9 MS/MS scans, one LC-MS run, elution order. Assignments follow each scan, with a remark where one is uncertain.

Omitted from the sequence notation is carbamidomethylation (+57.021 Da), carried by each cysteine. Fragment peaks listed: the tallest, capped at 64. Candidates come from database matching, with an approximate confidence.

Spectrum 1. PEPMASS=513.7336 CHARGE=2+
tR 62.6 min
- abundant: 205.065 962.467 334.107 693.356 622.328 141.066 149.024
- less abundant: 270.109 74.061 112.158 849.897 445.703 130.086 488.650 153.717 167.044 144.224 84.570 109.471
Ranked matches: {"M[+15.9949]GEASQM[+15.9949]LK": "90%"}
Fragment ions: y5 622.328; y6 693.356; b2 205.065; b3 334.107; y1-NH3 130.086; b2-CH4SO 141.066; b3-CH4SO 270.109

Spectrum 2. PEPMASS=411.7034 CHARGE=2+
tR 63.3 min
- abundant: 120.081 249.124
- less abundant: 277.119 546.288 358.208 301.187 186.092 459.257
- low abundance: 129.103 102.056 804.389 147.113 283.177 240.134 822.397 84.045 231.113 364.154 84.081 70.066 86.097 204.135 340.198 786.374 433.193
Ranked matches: {"FESTGPGK": "99%"}
Fragment ions: y1 147.113; y2 204.135; y3 301.187; y4 358.208; y5 459.257; y6 546.288; b2 277.119; b3 364.154; y1-H2O 129.103; y3-H2O 283.177; y4-H2O 340.198; a2 249.124; prec 822.397; imm P 70.066; imm E-H2O 84.045; imm K-NH3 84.081; imm E 102.056; imm F 120.081

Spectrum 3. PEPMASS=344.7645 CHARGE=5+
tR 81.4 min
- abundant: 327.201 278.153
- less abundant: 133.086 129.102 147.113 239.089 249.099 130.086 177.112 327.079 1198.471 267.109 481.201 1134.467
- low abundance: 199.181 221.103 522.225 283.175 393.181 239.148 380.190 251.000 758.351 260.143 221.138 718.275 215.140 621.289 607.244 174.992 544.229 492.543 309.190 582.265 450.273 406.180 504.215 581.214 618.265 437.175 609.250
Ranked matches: {"IIEHM[+15.9949]NAHHVEDMK": "90%"}
Fragment ions: y1 147.113; y2 278.153; y3 393.181; y4 522.225; y5 621.289; y6 758.351; y1-H2O 129.102; y1-NH3 130.086; y2-H2O 260.143; y4-H2O 504.215; a2 199.181; int. IEH 380.190; int. HVED 481.201

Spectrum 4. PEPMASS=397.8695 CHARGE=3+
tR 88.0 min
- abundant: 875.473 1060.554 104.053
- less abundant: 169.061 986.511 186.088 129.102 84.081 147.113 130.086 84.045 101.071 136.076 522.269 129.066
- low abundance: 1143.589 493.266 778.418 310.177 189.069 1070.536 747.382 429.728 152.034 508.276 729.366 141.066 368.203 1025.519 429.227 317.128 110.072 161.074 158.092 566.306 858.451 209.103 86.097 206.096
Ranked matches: {"MGQPNRPTYK": "99%"}
Fragment ions: y1 147.113; y2 310.177; y4 508.276; y6 778.418; y7 875.473; y9 1060.554; b2 189.069; b3 317.128; y1-H2O 129.102; y1-NH3 130.086; y7-NH3 858.451; y7-NH3++ 429.728; y8-NH3 986.511; y8-H2O++ 493.266; y9-NH3++ 522.269; a2 161.074; int. GQ-CO 158.092; int. GQ 186.088; int. PNR 368.203; int. PNRPT 566.306; int. PNRPTY 729.366; imm Q-NH3 84.045; imm K-NH3 84.081; imm Q 101.071; imm M 104.053; imm Y 136.076

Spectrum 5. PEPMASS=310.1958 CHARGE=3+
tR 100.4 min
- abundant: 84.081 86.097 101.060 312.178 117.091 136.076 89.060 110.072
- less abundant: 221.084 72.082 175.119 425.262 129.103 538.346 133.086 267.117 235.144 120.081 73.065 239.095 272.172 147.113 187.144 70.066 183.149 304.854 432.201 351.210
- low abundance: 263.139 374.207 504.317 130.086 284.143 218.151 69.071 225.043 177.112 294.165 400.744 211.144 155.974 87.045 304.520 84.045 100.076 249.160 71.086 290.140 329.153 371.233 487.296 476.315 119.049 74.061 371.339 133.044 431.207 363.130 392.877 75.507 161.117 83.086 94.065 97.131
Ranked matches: {"KVYLIHR": "99%"}
Fragment ions: y1 175.119; y2 312.178; y3 425.262; y4 538.346; y5++ 351.210; y6++ 400.744; b4 504.317; y2-H2O 294.165; b2-NH3 211.144; b3-NH3 374.207; b4-NH3 487.296; prec-NH3+++ 304.520; imm V 72.082; imm K-NH3 84.081; imm L/I 86.097; imm H 110.072; imm Y 136.076

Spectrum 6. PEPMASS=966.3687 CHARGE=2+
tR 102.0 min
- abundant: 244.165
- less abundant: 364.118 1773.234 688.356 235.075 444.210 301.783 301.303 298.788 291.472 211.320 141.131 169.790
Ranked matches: {"M[+15.9949]SESQSM[+15.9949]QEEMQDDPK": "30%", "M[+15.9949]SESQSMQEEM[+15.9949]QDDPK": "30%"}
The peaks do not settle the modification site.
Fragment ions, assuming the first: y2 244.165; b2 235.075; b3 364.118

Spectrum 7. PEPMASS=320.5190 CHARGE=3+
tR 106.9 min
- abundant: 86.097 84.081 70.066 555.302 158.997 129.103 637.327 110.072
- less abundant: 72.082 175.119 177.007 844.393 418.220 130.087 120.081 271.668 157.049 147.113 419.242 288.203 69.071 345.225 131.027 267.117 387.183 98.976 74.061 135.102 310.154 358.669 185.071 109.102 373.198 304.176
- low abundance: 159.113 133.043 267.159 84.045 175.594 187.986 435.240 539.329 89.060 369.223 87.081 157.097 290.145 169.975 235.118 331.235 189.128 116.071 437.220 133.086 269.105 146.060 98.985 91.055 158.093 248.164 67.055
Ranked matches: {"RFNPNAIK": "70%"}
Fragment ions: y1 147.113; y1++ 74.061; y3 331.235; y5++ 271.668; b2 304.176; b3 418.220; y1-H2O 129.103; y1-NH3 130.087; imm P 70.066; imm K-NH3 84.081; imm L/I 86.097; imm F 120.081

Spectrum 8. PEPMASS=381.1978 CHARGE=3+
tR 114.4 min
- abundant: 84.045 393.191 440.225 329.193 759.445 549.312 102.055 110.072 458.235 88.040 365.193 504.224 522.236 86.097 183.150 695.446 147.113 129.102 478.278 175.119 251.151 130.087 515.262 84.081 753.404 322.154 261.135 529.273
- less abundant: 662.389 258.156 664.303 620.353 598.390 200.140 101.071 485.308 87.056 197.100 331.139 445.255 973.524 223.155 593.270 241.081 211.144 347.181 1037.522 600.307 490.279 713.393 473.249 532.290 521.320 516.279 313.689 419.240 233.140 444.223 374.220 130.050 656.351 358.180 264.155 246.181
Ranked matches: {"NIHIAAEAM[+15.9949]R": "99%"}
Fragment ions: y1 175.119; y2 322.154; y3 393.191; y3++ 197.100; y4 522.236; y5 593.270; y6 664.303; b3 365.193; b4 478.278; b5 549.312; b6 620.353; y2-CH4SO 258.156; y3-CH4SO 329.193; y4-CH4SO 458.235; y4-H2O 504.224; y5-CH4SO 529.273; y6-CH4SO 600.307; y7-CH4SO 713.393; b3-H2O 347.181; b5-NH3 532.290; a1 87.056; a2 200.140; a5 521.320; imm E-H2O 84.045; imm L/I 86.097; imm E 102.055; imm H 110.072

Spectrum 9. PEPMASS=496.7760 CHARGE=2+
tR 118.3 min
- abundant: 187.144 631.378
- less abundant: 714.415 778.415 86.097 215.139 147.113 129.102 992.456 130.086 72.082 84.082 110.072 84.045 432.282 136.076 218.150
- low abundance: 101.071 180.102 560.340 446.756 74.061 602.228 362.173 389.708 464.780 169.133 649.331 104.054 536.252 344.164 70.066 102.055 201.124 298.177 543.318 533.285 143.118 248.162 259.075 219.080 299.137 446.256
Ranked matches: {"TLM[+15.9949]AQTLAK": "99%"}
Fragment ions: y1 147.113; y2 218.150; y4 432.282; y5 560.340; y6 631.378; y7 778.415; y7++ 389.708; y8++ 446.256; b2 215.139; b3 362.173; y1-H2O 129.102; y1-NH3 130.086; y2-NH3 201.124; y5-NH3 543.318; y7-CH4SO 714.415; b3-CH4SO 298.177; b3-H2O 344.164; a1 74.061; a2 187.144; prec-CH4SO++ 464.780; int. M[+15.9949]A 219.080; imm Q-NH3 84.045; imm K-NH3 84.082; imm L/I 86.097; imm Q 101.071; imm M 104.054

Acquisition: Sample details: organism: Helicobacter pylori. Digestion was done with trypsin.